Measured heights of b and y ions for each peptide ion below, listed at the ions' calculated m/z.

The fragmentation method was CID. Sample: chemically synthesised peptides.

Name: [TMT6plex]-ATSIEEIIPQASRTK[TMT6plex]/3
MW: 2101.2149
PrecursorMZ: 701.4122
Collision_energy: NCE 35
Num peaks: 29
301.207 60 b1+
376.276 60 y1+
396.250 10 y5++
402.255 40 b2+
477.323 80 y2+
489.287 110 b3+
508.806 539 y7++
565.348 100 y8++
602.371 150 b4+
621.890 240 y9++
686.411 430 y10++
720.457 30 y4+
731.414 210 b5+
750.933 170 y11++
791.494 50 y5+
807.475 90 y12++
813.457 70 b13++
850.991 160 y13++
860.456 539 b6+
863.980 30 b14++
901.515 280 y14++
919.552 30 y6+
973.540 999 b7+
1016.605 799 y7+
1086.624 270 b8+
1129.689 80 y8+
1242.773 30 y9+
1371.816 10 y10+
1500.858 20 y11+

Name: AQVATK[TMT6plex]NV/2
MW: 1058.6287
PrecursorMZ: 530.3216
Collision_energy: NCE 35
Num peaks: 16
200.103 505 b2+
232.129 337 y2+
299.171 415 b3+
345.721 56 y4++
370.208 393 b4+
381.240 56 y5++
414.761 819 b6++
430.774 887 y6++
471.256 943 b5+
494.803 236 y7++
589.387 326 y3+
690.435 573 y4+
761.472 932 y5+
828.514 999 b6+
860.540 573 y6+
942.557 22 b7+

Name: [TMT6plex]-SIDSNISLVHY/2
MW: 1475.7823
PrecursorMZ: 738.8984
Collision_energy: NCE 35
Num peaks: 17
319.140 230 y2+
418.208 40 y3+
430.286 40 b2+
531.293 30 y4+
545.313 130 b3+
618.325 50 y5+
632.345 10 b4+
648.361 999 b10++
731.409 170 y6+
746.388 40 b5+
859.472 60 b6+
932.484 60 y8+
946.504 70 b7+
1047.510 20 y9+
1059.588 130 b8+
1158.657 559 b9+
1160.595 110 y10+

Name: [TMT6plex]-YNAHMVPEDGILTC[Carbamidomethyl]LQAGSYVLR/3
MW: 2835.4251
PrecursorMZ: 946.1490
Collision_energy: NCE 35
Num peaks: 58
288.203 16 y2+
358.190 131 b4++
387.271 49 y3+
393.234 33 b1+
423.710 164 b5++
447.246 33 y8++
473.244 328 b6++
507.276 82 b2+
521.771 33 b7++
550.335 131 y4+
578.314 197 b3+
583.803 16 y10++
586.292 98 b8++
634.327 82 y11++
637.367 131 y5+
643.805 213 b9++
672.316 377 b10++
690.869 49 y12++
694.388 442 y6+
715.372 426 b4+
728.858 606 b11++
747.411 98 y13++
765.425 508 y7+
775.922 49 y14++
785.400 508 b12++
833.435 98 y15++
835.924 180 b13++
846.413 999 b5+
893.484 590 y8+
897.956 115 y16++
915.939 328 b14++
972.481 164 b15++
996.017 49 y18++
1006.568 295 y9+
1036.511 442 b16++
1042.534 49 b7+
1061.537 65 y19++
1072.029 377 b17++
1100.540 147 b18++
1130.067 49 y20++
1144.056 82 b19++
1165.585 33 y21++
1166.599 360 y10+
1171.577 49 b8+
1222.607 33 y22++
1225.588 65 b20++
1267.646 475 y11+
1275.122 65 b21++
1286.604 115 b9+
1331.664 213 b22++
1343.625 33 b10+
1380.730 328 y12+
1456.709 65 b11+
1493.814 33 y13+
1550.836 98 y14+
1569.793 33 b12+
1670.841 16 b13+
1891.958 65 y17+

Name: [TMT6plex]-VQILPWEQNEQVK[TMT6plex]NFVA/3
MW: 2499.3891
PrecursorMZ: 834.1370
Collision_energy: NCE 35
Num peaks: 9
683.465 500 b4+
807.493 400 y5+
906.561 100 y6+
909.473 100 y13++
966.597 100 b6+
1026.088 999 b13++
1083.110 300 b14++
1095.640 100 b7+
1156.644 200 b15++

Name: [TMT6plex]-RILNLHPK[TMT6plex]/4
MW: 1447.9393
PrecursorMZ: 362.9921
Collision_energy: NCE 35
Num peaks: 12
237.168 999 y2++
279.843 10 y5+++
305.697 10 y3++
317.538 280 y6+++
326.213 160 b6+++
376.276 250 y1+
419.261 20 y5++
420.287 220 b5++
473.328 230 y2+
475.803 160 y6++
488.816 649 b6++
839.566 30 b5+

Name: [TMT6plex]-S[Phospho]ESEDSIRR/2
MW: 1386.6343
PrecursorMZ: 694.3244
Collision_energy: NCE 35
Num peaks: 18
331.220 50 y2+
388.206 10 y6++
397.169 50 b1+
431.723 10 y7++
444.304 30 y3+
496.244 90 y8++
526.211 90 b2+
531.336 999 y4+
607.269 120 b8++
613.243 120 b3+
742.286 90 b4+
775.406 40 y6+
857.313 819 b5+
862.438 160 y7+
944.345 10 b6+
991.480 60 y8+
1057.429 20 b7+
1213.530 110 b8+

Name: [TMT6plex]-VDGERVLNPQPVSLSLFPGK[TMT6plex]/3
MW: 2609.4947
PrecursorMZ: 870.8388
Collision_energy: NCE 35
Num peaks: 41
265.679 20 y3++
329.239 20 b1+
339.213 10 y4++
376.276 140 y1+
393.719 20 b5++
433.297 70 y2+
443.253 20 b6++
444.266 140 b2+
499.795 20 b7++
530.350 899 y3+
556.817 90 b8++
605.343 50 b9++
630.330 30 b4+
637.390 10 y10++
669.372 350 b10++
677.418 480 y4+
717.899 70 b11++
749.945 30 y12++
767.433 200 b12++
786.431 20 b5+
790.502 150 y5+
806.967 30 y13++
810.949 160 b13++
877.534 160 y6+
885.499 20 b6+
911.007 300 b15++
967.549 539 b16++
990.619 100 y7+
998.583 60 b7+
1041.083 999 b17++
1077.651 150 y8+
1084.125 300 y18++
1089.610 20 b18++
1112.626 150 b8+
1118.120 20 b19++
1141.639 80 y19++
1176.719 20 y9+
1273.772 170 y10+
1337.737 150 b10+
1498.883 20 y12+
1533.859 20 b12+

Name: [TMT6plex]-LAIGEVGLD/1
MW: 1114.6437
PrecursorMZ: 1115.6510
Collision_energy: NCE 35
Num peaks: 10
343.254 90 b1+
414.291 250 b2+
527.375 330 b3+
584.397 160 b4+
702.367 10 y7+
713.440 999 b5+
773.404 30 y8+
812.508 769 b6+
869.529 739 b7+
982.613 919 b8+

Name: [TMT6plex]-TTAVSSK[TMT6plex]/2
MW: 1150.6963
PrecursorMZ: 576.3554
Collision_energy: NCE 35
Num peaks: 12
331.218 90 b1+
376.276 999 y1+
432.266 80 b2+
463.308 100 y2+
503.303 180 b3+
550.340 320 y3+
602.371 150 b4+
649.408 160 y4+
689.403 60 b5+
720.445 100 y5+
776.435 30 b6+
821.493 190 y6+

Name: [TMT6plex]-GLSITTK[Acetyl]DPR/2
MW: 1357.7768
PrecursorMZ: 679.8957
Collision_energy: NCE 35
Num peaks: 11
272.172 739 y2+
400.276 20 b2+
487.308 20 b3+
600.392 40 b4+
658.352 10 y5+
701.440 30 b5+
759.400 20 y6+
802.487 20 b6+
959.516 20 y8+
972.593 30 b7+
1087.620 999 b8+

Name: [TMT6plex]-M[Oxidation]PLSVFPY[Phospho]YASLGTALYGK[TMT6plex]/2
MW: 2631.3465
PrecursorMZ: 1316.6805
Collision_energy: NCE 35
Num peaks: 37
376.276 30 y1+
377.206 50 b1+
433.297 140 y2+
474.258 20 b2+
569.837 10 y9++
587.342 60 b3+
596.361 170 y3+
674.374 80 b4+
709.445 490 y4+
773.443 400 b5+
780.482 130 y5+
856.929 629 y13++
881.529 50 y6+
920.511 619 b6+
930.463 70 y14++
938.551 300 y7+
979.997 10 y15++
1017.564 70 b7+
1023.513 80 y16++
1051.635 170 y8+
1080.055 90 y17++
1128.581 200 y18++
1138.667 240 y9+
1209.704 260 y10+
1260.594 250 b8+
1372.767 40 y11+
1423.657 50 b9+
1494.694 90 b10+
1581.726 60 b11+
1615.797 150 y12+
1694.810 220 b12+
1712.850 999 y13+
1751.832 10 b13+
1852.879 10 b14+
1859.918 629 y14+
1923.917 20 b15+
1958.987 60 y15+

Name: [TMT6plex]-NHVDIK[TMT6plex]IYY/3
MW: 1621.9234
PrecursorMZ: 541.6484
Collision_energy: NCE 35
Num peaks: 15
241.140 29 b2++
290.674 59 b3++
345.145 103 y2+
348.187 103 b4++
404.729 29 b5++
458.229 15 y3+
481.272 999 b2+
580.340 15 b3+
583.358 323 b6++
639.900 264 b7++
640.366 220 y8++
721.432 44 b8++
815.486 29 y4+
928.570 15 y5+
1043.597 29 y6+

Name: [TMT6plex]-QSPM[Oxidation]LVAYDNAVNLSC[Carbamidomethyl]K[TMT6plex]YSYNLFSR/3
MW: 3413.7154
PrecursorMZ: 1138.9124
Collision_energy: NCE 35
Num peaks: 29
358.229 166 b1+
445.261 166 b2+
783.900 83 y10++
799.410 83 y6+
827.416 83 y11++
883.958 166 y12++
886.442 250 y7+
901.501 166 b6+
940.980 166 y13++
972.539 166 b7+
990.514 166 y14++
1049.505 166 y8+
1083.054 999 y16++
1222.099 166 y18++
1250.629 333 b9+
1257.618 416 y19++
1265.148 83 b18++
1307.152 166 y20++
1363.694 166 y21++
1406.763 83 y9+
1437.212 166 y22++
1447.217 166 b21++
1485.738 333 y23++
1503.759 83 b22++
1529.254 166 y24++
1534.777 83 b12+
1620.809 250 b24++
1653.826 166 y11+
1880.953 83 y13+